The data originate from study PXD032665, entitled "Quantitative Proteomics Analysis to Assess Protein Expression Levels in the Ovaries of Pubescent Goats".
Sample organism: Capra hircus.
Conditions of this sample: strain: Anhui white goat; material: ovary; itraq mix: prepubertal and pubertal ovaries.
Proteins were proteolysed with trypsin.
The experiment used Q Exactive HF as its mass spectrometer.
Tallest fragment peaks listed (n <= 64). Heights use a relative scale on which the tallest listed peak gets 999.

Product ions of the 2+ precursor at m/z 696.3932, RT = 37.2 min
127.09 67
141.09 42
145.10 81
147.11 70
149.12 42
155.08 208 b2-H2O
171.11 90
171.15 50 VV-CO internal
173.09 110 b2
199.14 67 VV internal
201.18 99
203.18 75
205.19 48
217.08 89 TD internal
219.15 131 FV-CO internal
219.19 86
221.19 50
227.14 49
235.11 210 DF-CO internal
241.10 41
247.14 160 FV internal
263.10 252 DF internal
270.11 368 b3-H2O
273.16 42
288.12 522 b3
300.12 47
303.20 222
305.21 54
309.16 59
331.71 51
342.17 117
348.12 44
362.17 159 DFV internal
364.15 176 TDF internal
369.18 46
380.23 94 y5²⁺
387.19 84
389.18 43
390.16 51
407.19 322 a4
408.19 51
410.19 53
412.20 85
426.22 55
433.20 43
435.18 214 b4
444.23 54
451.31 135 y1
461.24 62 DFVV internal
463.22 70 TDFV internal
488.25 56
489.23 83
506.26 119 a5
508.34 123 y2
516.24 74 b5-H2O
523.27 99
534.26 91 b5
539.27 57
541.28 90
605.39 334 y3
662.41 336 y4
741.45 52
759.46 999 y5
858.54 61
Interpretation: ATDFVVPGPGK[iTRAQ8plex], high
Cleavages seen: 9 of 10; Precursor neutral mass: 1390.772 Da; Order not shown by the fragments: A1-T2